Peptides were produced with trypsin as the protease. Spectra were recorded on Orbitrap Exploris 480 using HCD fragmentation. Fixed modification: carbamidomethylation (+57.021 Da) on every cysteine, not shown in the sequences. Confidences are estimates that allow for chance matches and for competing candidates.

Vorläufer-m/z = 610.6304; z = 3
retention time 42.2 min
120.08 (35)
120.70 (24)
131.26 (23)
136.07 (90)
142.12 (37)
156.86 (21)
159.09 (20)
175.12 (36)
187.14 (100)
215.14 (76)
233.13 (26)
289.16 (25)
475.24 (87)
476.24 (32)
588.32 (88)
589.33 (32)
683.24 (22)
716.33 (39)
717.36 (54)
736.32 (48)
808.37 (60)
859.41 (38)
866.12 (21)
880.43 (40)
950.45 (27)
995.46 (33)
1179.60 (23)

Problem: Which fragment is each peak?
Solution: y1 175.12, y2 289.16, y3 475.24, y4 588.32, y5 717.36, y6 880.43, y7 995.46, y9 1179.60, y11++ 716.33, y13++ 808.37, b2 215.14, b9 950.45, a2 187.14, imm Y 136.07, imm W 159.09

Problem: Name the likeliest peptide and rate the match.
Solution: ITPSHDALDYEIWNR [confident, 99%]

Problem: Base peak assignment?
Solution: Assignment for m/z 187.14: a2, i.e. the first 2 residues (IT), charge 1+, minus CO.